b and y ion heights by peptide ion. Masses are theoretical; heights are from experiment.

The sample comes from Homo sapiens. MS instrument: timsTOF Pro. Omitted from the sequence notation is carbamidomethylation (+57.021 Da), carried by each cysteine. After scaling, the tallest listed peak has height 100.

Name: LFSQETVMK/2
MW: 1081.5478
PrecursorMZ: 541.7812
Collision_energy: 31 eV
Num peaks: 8
278.153 51 y2
348.192 36 b3
478.269 35 y4
607.312 30 y5
735.371 20 y6
822.403 100 y7
936.450 13 b8
969.471 50 y8

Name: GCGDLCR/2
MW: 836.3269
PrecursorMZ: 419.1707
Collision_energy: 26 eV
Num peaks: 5
335.150 25 y2
448.234 59 y3
503.192 48 b5
563.261 67 y4
620.282 100 y5

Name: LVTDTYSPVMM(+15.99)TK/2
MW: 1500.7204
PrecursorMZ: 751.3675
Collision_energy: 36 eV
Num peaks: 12
314.207 25 b3
395.196 26 y3
429.234 59 b4
526.236 38 y4
625.305 63 y5
722.358 100 y6
780.377 34 b7
809.390 40 y7
972.453 94 y8
1073.501 33 y9
1188.527 22 y10
1289.575 26 y11